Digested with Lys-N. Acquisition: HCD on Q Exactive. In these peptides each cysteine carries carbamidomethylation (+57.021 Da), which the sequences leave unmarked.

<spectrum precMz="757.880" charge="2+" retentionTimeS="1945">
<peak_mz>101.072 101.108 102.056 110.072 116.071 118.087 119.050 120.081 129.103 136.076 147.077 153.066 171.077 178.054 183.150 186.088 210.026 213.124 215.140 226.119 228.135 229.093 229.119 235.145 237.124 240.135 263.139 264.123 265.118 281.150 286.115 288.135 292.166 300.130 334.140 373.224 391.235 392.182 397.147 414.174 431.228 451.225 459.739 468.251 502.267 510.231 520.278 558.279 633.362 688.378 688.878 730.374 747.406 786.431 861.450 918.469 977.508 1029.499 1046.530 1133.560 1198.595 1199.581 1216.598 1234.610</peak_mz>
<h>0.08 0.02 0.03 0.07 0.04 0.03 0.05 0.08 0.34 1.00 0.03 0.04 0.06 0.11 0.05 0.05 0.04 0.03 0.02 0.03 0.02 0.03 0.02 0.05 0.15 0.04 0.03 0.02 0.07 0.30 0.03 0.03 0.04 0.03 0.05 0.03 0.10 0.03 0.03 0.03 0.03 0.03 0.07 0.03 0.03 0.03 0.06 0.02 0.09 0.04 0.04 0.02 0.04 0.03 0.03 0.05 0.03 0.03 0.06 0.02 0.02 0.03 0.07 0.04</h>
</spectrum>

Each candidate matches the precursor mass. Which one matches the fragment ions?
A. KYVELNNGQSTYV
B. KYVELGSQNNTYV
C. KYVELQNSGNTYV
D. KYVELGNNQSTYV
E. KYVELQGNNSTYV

Candidate A. Totals of matched b and y ions: 14 for A, 8 for B, 8 for C, 11 for D and 9 for E.

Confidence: very high
Ions assigned: imm. Q 101.072, a1 101.108, imm. E 102.056, y1 118.087, imm. Y 136.076, int(GQ) 186.088, int(LN) 228.135, int(NN) 229.093, int(VE) 229.119, int(TY-CO) 237.124, y2-H2O 263.139, int(TY) 265.118, y2 281.150, int(NNG) 286.115, b2 292.166, int(NGQ) 300.130, b3-H2O 373.224, b3 391.235, int(YVE) 392.182, int(NNGQ) 414.174, b7 2+ 431.228, y4-H2O 451.225, b8 2+ 459.739, b4-H2O 502.267, b4 520.278, b10-H2O 2+ 558.279, b5 633.362, b6-NH3 730.374, b6 747.406, b7 861.450, b8 918.469, b9-NH3 1029.499, b9 1046.530, b10 1133.560, b11-H2O 1216.598, b11 1234.610